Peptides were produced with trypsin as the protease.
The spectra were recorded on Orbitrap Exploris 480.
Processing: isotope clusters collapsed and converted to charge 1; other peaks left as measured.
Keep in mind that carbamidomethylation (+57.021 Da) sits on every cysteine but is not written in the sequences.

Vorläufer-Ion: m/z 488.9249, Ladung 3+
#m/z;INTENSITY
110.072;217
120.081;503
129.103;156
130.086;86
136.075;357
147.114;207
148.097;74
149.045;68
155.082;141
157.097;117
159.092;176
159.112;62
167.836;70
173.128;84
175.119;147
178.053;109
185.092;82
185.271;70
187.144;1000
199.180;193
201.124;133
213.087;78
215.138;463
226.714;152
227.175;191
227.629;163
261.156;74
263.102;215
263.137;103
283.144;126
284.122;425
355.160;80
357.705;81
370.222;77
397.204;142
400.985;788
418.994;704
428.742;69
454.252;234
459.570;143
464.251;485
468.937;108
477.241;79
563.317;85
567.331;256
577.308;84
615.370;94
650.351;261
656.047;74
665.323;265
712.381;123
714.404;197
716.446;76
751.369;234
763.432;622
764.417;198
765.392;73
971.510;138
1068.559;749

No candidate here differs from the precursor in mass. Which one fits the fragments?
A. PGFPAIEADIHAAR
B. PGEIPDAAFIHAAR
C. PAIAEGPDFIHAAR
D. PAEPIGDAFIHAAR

B, which is PGEIPDAAFIHAAR.

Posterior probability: 99%
Peak identities:
1068.559 y10
120.081 Imm-F
284.122 b3
567.331 y5
454.252 y4
751.369 b8
110.072 Imm-H
714.404 y6
227.629 y4^2
175.119 y1
397.204 b4
155.082 b2
971.510 y9
357.705 y6^2
355.160 internal-PDAA
428.742 y8^2